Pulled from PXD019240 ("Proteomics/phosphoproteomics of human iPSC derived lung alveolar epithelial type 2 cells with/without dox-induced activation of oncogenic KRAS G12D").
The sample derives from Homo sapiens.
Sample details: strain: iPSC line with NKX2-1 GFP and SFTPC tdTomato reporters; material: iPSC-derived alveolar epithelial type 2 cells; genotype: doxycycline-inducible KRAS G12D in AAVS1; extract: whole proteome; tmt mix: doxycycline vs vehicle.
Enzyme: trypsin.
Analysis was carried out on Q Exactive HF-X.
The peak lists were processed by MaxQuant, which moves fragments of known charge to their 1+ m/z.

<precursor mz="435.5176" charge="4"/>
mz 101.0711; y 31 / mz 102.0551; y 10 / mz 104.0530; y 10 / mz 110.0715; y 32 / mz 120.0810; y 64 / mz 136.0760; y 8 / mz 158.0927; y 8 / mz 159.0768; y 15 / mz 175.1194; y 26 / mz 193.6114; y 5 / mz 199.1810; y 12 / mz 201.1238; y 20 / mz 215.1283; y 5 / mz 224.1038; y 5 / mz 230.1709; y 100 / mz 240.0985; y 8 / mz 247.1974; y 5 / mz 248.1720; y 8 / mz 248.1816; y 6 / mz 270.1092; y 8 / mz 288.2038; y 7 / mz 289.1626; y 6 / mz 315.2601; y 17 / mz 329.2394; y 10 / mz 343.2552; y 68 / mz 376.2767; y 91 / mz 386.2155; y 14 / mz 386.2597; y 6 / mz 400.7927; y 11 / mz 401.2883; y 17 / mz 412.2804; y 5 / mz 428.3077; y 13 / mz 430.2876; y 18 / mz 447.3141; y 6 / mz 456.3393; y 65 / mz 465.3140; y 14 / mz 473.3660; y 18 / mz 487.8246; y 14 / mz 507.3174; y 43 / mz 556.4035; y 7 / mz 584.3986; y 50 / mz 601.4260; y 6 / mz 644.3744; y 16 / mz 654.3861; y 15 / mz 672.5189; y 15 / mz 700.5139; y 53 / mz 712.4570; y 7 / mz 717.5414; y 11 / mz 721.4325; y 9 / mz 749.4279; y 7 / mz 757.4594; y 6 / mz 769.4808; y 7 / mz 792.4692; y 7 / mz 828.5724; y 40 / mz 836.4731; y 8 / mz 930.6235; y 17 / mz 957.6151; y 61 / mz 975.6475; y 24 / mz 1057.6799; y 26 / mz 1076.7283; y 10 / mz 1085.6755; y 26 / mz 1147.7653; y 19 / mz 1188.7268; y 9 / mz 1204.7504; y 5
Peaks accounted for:
y_1+ 376.2767
y_2+ 507.3174
y_3+ 654.3861
b_1+ 343.2552
b_2+ 700.5139
b_3+ 828.5724
b_4+ 957.6151
b_5+ 1085.6755
a_1+ 315.2601
a_2+ 672.5189
a_5+ 1057.6799
imm Q 101.0711
imm E 102.0551
imm M 104.0530
imm F 120.0810
intact tag 230.1709
Leading candidate: [TMT6plex]-IK[TMT6plex]QEQFMK[TMT6plex]
Confidence: 0.99
Close rivals: nothing close
Molecular formula: C71[13C]12H138N15[15N]3O19S
Precursor mass error: -0.4 ppm
Bonds covered: 7 of 7
Neutral mass: 1738.041 Da
Stretches of unproven order: none